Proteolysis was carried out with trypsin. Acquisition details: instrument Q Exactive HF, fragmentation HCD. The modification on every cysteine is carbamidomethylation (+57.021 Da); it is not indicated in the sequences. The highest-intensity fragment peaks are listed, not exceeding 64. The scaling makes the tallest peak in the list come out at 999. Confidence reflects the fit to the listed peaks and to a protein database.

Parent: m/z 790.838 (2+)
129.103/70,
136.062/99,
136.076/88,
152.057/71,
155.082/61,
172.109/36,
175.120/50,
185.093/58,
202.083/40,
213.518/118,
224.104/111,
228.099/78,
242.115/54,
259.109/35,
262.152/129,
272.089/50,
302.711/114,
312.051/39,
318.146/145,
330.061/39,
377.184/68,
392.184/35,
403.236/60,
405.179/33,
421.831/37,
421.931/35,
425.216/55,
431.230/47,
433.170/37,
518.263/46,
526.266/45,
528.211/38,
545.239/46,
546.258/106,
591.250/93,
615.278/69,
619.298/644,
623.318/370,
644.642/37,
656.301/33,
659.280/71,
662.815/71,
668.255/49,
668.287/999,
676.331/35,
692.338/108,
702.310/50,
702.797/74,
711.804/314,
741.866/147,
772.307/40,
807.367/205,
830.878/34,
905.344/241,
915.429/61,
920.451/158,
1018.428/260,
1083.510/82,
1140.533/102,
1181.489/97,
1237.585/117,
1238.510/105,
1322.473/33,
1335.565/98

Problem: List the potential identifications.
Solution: ASSPGYIDS[Phospho]PTYSR (prob. 99%)

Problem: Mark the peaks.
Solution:
mz,ion
668.287,y_11^2+
619.298,y_11-98^2+
623.318,y_5
711.804,y_12^2+
1018.428,y_8
905.344,y_7
807.367,y_7-98
920.451,y_8-98
318.146,PGY internal
262.152,y_2
1237.585,y_11-98
224.104,SPG-18 internal
692.338,y_6-98
546.258,PGYID internal
1238.510,y_10
1140.533,y_10-98
1335.565,y_11
1181.489,y_9
591.250,y_9^2+
136.076,Imm-Y
1083.510,y_9-98
228.099,b_3-18
702.797,y_12-18^2+
659.280,y_11-18^2+
662.815,y_12-98^2+
155.082,PG internal
185.093,SP internal
425.216,y_3
242.115,SPG internal
175.120,y_1
431.230,PGYI internal
545.239,b_6-18
526.266,y_4
772.307,y_6-18
676.331,b_7
392.184,YID internal
405.179,SPGY internal